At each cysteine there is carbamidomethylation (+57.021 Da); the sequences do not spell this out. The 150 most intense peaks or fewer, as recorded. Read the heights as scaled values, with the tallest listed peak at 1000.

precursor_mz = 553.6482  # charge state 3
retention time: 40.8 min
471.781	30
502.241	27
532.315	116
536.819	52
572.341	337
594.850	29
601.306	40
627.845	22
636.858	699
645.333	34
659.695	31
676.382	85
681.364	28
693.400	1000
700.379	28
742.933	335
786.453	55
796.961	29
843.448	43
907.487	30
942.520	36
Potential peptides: {"SSVLEALVGRDFLPR": "99%"}
Elemental formula: C74H123N21O22 | Monoisotopic mass: 1657.9152 Da | Neutral mass: 1657.923 Da
Matched peaks:
693.400  y12 2+
636.858  y11 2+
572.341  y10 2+
742.933  y13 2+
532.315  y4
786.453  y14 2+
536.819  y9 2+
843.448  y7-NH3
942.520  y8-NH3
700.379  b7
627.845  y11-H2O 2+

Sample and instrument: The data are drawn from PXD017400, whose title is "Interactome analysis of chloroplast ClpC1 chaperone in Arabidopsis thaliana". Sampled organism(s): Arabidopsis thaliana. Experimental condition: material: rosette leaf, StrepTactin affinity eluate. Protein digestion was performed with trypsin. Instrument | Q Exactive.